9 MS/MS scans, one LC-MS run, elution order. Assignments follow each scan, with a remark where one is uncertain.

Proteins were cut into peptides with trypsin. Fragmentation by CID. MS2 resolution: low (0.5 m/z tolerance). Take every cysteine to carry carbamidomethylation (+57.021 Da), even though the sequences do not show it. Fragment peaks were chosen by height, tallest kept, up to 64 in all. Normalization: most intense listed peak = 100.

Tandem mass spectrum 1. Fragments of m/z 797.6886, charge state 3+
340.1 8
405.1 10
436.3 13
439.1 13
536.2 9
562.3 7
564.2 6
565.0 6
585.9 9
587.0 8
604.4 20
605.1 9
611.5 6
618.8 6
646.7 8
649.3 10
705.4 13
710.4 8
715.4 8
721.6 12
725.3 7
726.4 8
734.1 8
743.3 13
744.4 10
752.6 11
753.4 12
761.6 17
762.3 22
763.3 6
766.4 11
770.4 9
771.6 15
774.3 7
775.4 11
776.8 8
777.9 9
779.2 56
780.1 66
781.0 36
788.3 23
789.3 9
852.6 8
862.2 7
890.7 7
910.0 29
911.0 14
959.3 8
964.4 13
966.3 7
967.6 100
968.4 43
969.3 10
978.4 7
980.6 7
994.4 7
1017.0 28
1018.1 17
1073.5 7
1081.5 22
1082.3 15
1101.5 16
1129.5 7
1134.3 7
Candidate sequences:
- EVEVDDDPAEATKDAQDGQTEK isolated at M+1 - highly likely, 90%
Theoretical neutral mass: 2389.0405 Da
Assigned peaks: b3-H2O+ (340.1), b4-H2O+ or y8++ (439.1), y5+ (562.3), b11++ (585.9), y12++ (646.7), y20+++ (721.6), a7+ (774.3), y7-NH3+ (788.3), y7-NH3+ 13C (789.3), y16++ (852.6), y17++ (910.0), y18++ (967.6), y19++ (1017.0), y20++ or b10-H2O+ (1081.5), y10-H2O+ (1101.5)

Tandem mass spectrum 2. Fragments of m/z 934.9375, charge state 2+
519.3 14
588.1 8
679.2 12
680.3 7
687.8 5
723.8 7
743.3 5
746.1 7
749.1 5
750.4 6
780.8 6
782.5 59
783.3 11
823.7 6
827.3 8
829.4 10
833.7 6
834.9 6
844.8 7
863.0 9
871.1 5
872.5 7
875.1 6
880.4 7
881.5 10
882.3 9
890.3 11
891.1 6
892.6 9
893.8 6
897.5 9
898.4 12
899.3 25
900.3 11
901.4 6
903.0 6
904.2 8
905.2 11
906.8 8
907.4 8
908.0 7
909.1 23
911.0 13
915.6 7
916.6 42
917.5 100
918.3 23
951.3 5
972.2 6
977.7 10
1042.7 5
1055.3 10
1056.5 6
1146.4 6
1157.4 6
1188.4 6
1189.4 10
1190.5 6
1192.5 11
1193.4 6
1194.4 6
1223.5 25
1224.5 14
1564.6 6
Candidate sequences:
- VDSSSAEGDDCLITISAK isolated at M+1 - about even, 45%
Assigned peaks: y5+ (519.3), y16++ (827.3), y8+ (905.2), y11+ (1192.5), y11+ 13C (1193.4)

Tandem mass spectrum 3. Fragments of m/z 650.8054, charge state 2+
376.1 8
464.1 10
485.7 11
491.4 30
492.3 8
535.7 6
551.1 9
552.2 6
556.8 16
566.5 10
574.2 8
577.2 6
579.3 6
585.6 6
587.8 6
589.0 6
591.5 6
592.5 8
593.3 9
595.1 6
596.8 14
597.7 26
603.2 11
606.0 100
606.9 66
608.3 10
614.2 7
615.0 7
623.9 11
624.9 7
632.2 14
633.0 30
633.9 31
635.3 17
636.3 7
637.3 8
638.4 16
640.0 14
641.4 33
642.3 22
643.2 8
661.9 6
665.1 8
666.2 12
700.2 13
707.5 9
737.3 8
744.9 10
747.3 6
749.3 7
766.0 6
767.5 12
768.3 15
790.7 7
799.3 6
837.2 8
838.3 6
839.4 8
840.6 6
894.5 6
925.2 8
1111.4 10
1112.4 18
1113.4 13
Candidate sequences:
- FVESTAN[Deamidated]SFQVA - more likely than not, 65%
- FVESTANSFQ[Deamidated]VA - less likely, 10%
The site of the modification is ambiguous.
Assigned peaks for the leading candidate: b3+ (376.1), y4+ (464.1), y5+ (551.1), b6+ (635.3), b6+ 13C (636.3), precursor-H2O++ (641.4), y6+ (666.2), y7+ (737.3), b8+ (837.2), y9+ (925.2), b10+ (1112.4), b10+ 13C (1113.4)

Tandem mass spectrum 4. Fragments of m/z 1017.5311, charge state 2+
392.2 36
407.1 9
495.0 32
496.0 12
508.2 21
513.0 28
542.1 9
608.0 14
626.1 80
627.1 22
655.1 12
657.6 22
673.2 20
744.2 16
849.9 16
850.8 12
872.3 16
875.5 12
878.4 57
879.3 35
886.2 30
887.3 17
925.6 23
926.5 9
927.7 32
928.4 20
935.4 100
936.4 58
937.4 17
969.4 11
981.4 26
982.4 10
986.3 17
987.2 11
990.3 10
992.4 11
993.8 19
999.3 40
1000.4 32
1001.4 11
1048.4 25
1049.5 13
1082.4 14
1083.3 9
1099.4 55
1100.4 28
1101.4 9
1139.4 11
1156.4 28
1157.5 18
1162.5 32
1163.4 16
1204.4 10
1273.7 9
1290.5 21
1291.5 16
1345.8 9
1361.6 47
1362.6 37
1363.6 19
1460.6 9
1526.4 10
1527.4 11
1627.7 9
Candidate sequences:
- AITCGAVAQNLGPCITFLK - almost certain, 99%
Theoretical neutral mass: 2033.0438 Da
Assigned peaks: y3+ (407.1), y4+ (508.2), b7-H2O+ (655.1), b7+ (673.2), b8+ (744.2), b9+ (872.3), y7+ (878.4), y7+ 13C (879.3), y17++ (925.6), y8+ (935.4), y8+ 13C (936.4), b10-NH3+ (969.4), b10+ (986.3), b10+ 13C (987.2), y9+ (1048.4), y9+ 13C (1049.5), b11-NH3+ (1082.4), b11-NH3+ 13C (1083.3), b11+ (1099.4), b11+ 13C (1100.4), b12-NH3+ (1139.4), b12+ (1156.4), b12+ 13C (1157.5), y10+ (1162.5), y10+ 13C (1163.4), y11+ (1290.5), y11+ 13C (1291.5), y12+ (1361.6), y12+ 13C (1362.6), y13+ (1460.6), b16+ (1627.7)

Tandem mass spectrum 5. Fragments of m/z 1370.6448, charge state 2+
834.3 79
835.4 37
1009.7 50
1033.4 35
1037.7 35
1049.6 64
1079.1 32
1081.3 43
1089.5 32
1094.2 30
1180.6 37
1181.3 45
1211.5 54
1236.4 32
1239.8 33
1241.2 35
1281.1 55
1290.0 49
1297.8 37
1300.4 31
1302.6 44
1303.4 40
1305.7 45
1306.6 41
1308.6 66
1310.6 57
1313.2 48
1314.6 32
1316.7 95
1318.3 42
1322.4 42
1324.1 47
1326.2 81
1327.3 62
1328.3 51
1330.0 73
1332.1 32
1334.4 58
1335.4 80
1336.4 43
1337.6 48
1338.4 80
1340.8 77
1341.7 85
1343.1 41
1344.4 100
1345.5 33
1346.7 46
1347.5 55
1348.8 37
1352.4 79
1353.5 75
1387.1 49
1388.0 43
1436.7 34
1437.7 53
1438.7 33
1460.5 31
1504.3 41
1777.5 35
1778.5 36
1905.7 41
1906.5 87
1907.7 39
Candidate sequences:
- GEVVSNHDELMSNFFAQPDALAYGK isolated at M+1 - about even, 55%
Assigned peaks: y8+ (834.3), y8+ 13C (835.4), y10+ (1033.4), y11+ (1180.6), b11+ (1211.5), y24++ (1341.7), b17+ (1905.7)

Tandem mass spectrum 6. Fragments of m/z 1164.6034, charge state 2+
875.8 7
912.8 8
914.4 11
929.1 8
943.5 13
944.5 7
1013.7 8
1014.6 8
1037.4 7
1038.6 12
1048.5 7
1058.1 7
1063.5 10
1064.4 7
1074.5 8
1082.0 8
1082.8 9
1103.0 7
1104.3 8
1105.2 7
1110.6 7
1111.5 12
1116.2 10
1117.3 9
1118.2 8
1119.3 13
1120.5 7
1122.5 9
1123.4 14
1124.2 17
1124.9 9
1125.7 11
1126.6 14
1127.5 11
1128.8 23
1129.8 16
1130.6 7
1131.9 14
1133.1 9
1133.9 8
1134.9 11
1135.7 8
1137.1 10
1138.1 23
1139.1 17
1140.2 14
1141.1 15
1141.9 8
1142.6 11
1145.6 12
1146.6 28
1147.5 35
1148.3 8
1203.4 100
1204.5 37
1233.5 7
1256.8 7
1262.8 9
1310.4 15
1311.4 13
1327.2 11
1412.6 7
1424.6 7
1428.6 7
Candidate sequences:
- LAAGEPDFDTPSVIAEAGINAIR isolated at M+1 - about even, 50%
Assigned peaks: y9+ (914.4), y18++ (943.5), y11+ (1126.6), y11+ 13C (1127.5)

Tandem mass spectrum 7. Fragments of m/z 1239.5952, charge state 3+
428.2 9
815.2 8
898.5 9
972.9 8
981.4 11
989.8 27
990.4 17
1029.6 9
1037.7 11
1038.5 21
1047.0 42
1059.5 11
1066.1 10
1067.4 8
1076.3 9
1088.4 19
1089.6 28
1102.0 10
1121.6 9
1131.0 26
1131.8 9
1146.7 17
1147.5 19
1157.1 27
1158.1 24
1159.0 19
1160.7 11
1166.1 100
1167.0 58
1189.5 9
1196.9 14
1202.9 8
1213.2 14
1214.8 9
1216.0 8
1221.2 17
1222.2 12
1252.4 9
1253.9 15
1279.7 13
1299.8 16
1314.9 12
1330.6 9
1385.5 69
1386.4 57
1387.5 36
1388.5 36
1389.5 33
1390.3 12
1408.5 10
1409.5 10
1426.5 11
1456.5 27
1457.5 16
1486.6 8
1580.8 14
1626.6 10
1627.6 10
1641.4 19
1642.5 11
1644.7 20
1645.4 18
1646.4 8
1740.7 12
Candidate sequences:
- VM[Oxidation]TILDVLSNHSVDEEYLGQAPEASWEEEPAIK isolated at M+1 - about even, 50%
- VM[Oxidation]TILDVLSN[Deamidated]HSVDEEYLGQAPEASWEEEPAIK - less likely, 25%
- VM[Oxidation]TILDVLSNHSVDEEYLGQ[Deamidated]APEASWEEEPAIK - less likely, 5%
Assigned peaks for the leading candidate: y4+ (428.2), y7+ (815.2), b17++ (981.4), b18++ (1037.7), y9+ or y19++ (1088.4), b20++ (1131.0), b21-H2O++ or y31+++ (1157.1), b21++ (1166.1), b22++ (1214.8), b24++ (1314.9), y12+ (1385.5), y12+ 13C (1386.4), b13-NH3+ or y25++ (1408.5), y13+ (1456.5), y13+ 13C (1457.5), y15+ (1641.4), y15+ 13C (1642.5), b29++ (1644.7)

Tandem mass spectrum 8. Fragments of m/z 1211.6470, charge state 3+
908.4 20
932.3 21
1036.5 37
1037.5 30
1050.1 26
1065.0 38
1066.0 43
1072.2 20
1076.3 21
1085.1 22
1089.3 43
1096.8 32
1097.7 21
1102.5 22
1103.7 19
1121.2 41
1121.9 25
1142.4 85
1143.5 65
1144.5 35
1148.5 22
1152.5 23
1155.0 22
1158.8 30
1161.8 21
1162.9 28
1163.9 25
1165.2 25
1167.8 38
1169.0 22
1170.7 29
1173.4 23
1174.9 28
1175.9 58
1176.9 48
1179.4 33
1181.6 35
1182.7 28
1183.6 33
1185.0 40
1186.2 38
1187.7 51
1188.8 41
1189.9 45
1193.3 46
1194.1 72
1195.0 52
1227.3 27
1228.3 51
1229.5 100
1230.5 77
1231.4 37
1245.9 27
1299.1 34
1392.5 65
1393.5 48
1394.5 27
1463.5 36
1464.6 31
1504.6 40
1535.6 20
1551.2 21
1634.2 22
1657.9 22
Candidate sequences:
- GPNAVAGDILKPDIAAPGVDILAAYSPIASVAADVGDK isolated at M+1 - about even, 60%
- GPN[Deamidated]AVAGDILKPDIAAPGVDILAAYSPIASVAADVGDK - less likely, 15%
The 1 Da shift has two readings: isotope or deamidation.
Assigned peaks for the leading candidate: b10+ (908.4), y10+ (932.3), b11+ (1036.5), b11+ 13C (1037.5), b22++ (1050.1), y22++ (1065.0), b23++ (1085.1), y35+++ (1121.9), y12+ (1142.4), y12+ 13C (1143.5), y13+ (1229.5), y13+ 13C (1230.5), b26++ (1245.9), y27++ (1299.1), y14+ (1392.5), y14+ 13C (1393.5), y15+ (1463.5), y15+ 13C (1464.6)

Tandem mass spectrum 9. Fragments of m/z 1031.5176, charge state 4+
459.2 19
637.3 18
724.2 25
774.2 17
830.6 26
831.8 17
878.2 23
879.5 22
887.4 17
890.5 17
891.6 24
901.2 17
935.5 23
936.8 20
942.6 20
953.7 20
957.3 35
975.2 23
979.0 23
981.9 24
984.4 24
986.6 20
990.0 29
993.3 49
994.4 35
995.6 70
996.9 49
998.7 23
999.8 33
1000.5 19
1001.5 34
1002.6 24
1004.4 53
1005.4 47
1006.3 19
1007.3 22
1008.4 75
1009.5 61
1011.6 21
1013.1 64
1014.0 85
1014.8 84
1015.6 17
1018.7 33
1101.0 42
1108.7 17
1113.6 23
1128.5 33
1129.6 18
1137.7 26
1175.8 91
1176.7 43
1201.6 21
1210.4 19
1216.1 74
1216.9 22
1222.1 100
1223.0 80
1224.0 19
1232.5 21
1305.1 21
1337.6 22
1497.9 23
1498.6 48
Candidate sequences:
- VIFVPDYNVSVAELLIPASELSQHISTAGM[Oxidation]EASGTSNMK isolated at M+1 - about even, 55%
Assigned peaks: b4+ (459.2), y6+ (637.3), y7+ (724.2), y29+++ (996.9), y11+ (1128.5), y11+ 13C (1129.6), y23++ (1175.8), y35+++ (1222.1), y24++ (1232.5), b28++ (1497.9)